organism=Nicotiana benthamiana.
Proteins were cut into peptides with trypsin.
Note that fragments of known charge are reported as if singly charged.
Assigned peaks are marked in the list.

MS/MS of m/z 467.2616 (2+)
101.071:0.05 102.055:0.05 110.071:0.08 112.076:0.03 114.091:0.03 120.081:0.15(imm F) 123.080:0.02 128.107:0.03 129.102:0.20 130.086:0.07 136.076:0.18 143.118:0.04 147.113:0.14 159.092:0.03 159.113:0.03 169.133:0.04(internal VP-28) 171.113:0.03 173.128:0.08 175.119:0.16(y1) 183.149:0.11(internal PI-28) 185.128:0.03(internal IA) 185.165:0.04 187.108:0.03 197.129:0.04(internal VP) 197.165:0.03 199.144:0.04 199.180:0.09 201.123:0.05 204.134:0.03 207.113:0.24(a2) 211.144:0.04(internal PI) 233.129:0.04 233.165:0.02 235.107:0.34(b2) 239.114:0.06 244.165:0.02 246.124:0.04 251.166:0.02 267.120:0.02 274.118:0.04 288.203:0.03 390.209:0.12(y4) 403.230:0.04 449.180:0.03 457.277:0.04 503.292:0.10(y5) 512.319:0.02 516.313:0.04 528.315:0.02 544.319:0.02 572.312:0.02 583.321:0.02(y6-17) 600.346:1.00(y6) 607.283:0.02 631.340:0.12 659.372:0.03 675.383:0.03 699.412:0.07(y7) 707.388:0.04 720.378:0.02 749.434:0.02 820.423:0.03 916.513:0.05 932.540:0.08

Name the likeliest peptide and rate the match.
SFVPIASGR
Conf.: almost certain
Alternative assignments: none

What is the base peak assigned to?
The peak at m/z 600.346 belongs to y6, i.e. the last 6 residues (PIASGR), charge 1+.